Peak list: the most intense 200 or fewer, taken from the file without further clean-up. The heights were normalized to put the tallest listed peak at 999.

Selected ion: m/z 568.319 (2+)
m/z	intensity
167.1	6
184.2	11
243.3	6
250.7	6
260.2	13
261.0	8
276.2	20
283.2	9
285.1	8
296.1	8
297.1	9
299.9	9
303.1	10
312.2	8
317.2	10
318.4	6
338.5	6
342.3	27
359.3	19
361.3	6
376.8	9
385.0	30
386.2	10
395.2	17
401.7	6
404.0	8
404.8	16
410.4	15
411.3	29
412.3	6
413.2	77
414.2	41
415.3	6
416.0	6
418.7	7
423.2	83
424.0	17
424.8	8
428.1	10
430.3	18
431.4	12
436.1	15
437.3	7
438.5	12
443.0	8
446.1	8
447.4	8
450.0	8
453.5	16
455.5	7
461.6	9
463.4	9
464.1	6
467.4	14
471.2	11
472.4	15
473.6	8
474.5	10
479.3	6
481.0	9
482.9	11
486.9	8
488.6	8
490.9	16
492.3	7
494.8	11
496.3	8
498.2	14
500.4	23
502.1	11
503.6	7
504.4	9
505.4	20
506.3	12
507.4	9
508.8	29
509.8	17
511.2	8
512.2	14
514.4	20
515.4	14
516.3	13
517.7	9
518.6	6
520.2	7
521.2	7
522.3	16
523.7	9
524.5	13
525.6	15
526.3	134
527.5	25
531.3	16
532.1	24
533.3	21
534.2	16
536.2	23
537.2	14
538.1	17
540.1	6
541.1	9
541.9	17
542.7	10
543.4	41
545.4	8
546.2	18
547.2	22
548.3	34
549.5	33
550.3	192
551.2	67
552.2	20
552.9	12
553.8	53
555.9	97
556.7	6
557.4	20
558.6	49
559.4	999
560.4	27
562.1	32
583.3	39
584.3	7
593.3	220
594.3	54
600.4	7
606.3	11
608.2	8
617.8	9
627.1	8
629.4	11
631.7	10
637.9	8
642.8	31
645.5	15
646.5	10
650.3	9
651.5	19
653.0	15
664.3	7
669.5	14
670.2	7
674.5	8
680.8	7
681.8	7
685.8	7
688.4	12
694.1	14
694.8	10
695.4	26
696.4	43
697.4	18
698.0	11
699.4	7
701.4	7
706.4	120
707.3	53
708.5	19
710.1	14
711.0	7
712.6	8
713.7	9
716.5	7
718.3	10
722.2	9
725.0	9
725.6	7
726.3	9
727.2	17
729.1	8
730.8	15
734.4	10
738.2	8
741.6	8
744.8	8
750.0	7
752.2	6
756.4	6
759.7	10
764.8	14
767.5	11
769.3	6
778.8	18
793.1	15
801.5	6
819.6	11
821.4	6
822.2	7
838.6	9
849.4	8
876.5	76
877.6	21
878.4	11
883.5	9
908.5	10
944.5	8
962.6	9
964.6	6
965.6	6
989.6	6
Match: QMGLLGLFTR
Match confidence: confident, 99%
Mods: none
Chemical formula: C51H86N14O13S
Calculated monoisotopic mass: 1134.6219 Da
Observed mass: 1134.623 Da
Ions assigned: 559.4: p-H2O++ | 593.3: y5 | 526.3: b5-NH3 | 706.4: y6 | 423.2: y3 | 413.2: b4-NH3 | 876.5: y8 | 594.3: y5 M+1 | 707.3: y6 M+1 | 696.4: b7-NH3 | 543.4: b5 | 583.3: b6-NH3 | 695.4: b7-H2O | 536.2: y4 | 877.6: y8 M+1 | 276.2: y2 | 697.4: b7-NH3 M+1 | 584.3: b6-NH3 M+1

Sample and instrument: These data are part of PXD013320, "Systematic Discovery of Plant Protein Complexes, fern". The sample was sourced from Ceratopteris richardii. Sample details: run type: fraction series; material: frond extract; extract: native extract, size exclusion chromatography. Protease used: trypsin. The instrument used was Orbitrap Fusion. Low-resolution MS/MS; allow 0.5 m/z on fragment masses.